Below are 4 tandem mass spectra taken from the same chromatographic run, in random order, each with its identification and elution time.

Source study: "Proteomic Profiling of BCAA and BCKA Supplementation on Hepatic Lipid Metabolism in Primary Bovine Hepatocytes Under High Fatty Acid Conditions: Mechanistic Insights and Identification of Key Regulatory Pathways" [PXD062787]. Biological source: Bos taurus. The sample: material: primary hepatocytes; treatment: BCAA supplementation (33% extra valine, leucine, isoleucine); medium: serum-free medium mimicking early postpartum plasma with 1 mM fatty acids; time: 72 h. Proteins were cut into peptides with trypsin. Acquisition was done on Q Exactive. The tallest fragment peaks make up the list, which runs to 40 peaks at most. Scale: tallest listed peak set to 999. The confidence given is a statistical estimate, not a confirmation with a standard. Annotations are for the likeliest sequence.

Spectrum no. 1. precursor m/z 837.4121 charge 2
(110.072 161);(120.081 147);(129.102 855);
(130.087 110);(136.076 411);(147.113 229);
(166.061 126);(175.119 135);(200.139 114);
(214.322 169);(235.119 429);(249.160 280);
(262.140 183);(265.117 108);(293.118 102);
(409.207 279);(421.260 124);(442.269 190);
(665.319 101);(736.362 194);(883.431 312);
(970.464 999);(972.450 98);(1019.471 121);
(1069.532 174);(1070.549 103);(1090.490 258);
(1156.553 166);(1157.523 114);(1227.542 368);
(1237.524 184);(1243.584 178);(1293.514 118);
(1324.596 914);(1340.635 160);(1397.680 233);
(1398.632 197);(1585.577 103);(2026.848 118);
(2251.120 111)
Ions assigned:
- y(1)+, 175.119
- y(3)+, 421.260
- y(5)+, 665.319
- y(6)+, 736.362
- y(7)+, 883.431
- y(8)+, 970.464
- y(9)+, 1069.532
- y(10)+, 1156.553
- y(11)+, 1243.584
- y(12)+, 1340.635
- y(13)+, 1397.680
- a(2)+, 249.160
- F immonium, 120.081
- Y immonium, 136.076
Leading candidate: LYGPSSVSFAEDFVR
Match probability: 99%
Another precursor seems to contribute: LAKEYEATLEEC[Carbamidomethyl]C[Carbamidomethyl]AKDDPHAC[Carbamidomethyl]YSTVFDK (4+), giving y(1)+ 147.113, y(2)+ 262.140, y(3)+ 409.207, b(4)+ 442.269, y(9)+ 1090.490, y(10)+ 1227.542, y(11)+ 1324.596
Elution time: 59.7 minutes

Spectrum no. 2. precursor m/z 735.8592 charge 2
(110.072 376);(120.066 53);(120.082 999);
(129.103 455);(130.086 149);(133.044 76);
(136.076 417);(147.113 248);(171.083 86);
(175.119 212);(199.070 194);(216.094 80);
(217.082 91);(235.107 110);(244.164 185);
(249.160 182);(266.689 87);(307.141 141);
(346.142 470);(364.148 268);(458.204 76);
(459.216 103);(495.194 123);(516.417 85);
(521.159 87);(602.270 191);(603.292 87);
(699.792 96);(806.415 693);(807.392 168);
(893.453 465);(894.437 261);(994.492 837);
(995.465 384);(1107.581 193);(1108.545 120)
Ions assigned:
- y(1)+, 175.119
- y(6)+, 806.415
- y(7)+, 893.453
- y(8)+, 994.492
- y(9)+, 1107.581
- b(2)+, 217.082
- b(3)+, 364.148
- b(2)-H2O+, 199.070
- b(3)-H2O+, 346.142
- b(4)-H2O+, 459.216
- F immonium, 120.082
- Y immonium, 136.076
Leading candidate: ESFLTSPEELYR
Match probability: 99%
Elution time: 53.4 minutes

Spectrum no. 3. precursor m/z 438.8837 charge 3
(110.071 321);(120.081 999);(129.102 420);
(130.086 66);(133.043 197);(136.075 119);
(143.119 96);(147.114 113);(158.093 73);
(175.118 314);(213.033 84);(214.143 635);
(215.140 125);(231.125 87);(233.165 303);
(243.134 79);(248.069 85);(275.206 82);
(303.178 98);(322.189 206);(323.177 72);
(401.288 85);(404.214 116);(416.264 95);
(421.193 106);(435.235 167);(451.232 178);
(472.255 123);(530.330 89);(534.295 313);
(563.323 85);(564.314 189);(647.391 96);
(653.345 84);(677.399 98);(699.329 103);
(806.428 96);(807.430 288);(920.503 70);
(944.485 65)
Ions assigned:
- y(1)+, 147.114
- y(2)+, 275.206
- y(3)+, 435.235
- y(5)+, 647.391
- y(6)+, 807.430
- y(6)++, 404.214
- y(7)+, 920.503
- y(8)++, 534.295
- b(2)+, 248.069
- y(1)-H2O+, 129.102
- y(1)-NH3+, 130.086
- internal-C[Carbamidomethyl]FL, 421.193
- F immonium, 120.081
- C(cam) immonium, 133.043
Leading candidate: SC[Carbamidomethyl]FLC[Carbamidomethyl]LVC[Carbamidomethyl]KK
Match probability: 99%
Elution time: 45.7 minutes

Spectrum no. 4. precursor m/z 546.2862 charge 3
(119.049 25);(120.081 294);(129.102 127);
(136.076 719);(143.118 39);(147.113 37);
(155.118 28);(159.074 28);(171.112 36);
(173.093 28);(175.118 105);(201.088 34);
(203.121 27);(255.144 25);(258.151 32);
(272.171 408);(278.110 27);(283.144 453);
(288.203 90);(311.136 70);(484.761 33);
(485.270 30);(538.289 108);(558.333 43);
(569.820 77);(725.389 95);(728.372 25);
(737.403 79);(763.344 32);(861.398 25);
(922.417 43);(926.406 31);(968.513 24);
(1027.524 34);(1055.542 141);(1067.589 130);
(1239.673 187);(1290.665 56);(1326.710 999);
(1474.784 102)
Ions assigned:
- y(1)+, 175.118
- y(2)+, 272.171
- y(7)+, 725.389
- y(9)+, 968.513
- y(9)++, 484.761
- y(10)+, 1067.589
- y(11)++, 569.820
- y(12)+, 1239.673
- y(13)+, 1326.710
- y(14)++, 737.403
- b(2)+, 311.136
- y(2)-NH3+, 255.144
- y(14)-H2O++, 728.372
- a(2)+, 283.144
- internal-AV-CO, 143.118
- internal-AV, 171.112
- internal-TA, 173.093
- F immonium, 120.081
- Y immonium, 136.076
Leading candidate: YFSTAVSRPGLGEPR
Match probability: 99%
Elution time: 31.0 minutes